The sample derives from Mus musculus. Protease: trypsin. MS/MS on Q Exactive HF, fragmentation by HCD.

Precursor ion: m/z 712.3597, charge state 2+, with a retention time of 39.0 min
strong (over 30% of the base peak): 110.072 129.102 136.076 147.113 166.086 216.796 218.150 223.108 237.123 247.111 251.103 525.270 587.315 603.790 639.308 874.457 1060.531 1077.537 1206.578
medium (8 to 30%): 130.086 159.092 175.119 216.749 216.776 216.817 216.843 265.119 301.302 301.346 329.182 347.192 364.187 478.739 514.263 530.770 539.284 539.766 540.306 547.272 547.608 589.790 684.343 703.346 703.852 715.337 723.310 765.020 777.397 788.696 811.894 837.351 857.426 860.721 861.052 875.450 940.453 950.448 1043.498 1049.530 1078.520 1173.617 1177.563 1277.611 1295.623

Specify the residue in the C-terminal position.
The residue is lysine (K).

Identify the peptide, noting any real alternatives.
SYLWARYHEAK [0.99]

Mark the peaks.
147.113 y1, 218.150 y2, 347.192 y3, 874.457 y7, 1060.531 y8, 530.770 y8 2+, 1173.617 y9, 587.315 y9 2+, 251.103 b2, 364.187 b3, 777.397 b6, 1077.537 b8, 1206.578 b9, 603.790 b9 2+, 1277.611 b10, 639.308 b10 2+, 129.102 y1-H2O, 130.086 y1-NH3, 329.182 y3-H2O, 857.426 y7-NH3, 1043.498 y8-NH3, 223.108 a2, 1049.530 a8, 703.346 p-H2O 2+, 703.852 p-NH3 2+, 110.072 imm(H), 136.076 imm(Y), 159.092 imm(W)

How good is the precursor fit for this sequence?
The error is +0.3 ppm, given a calculated m/z of 712.3595.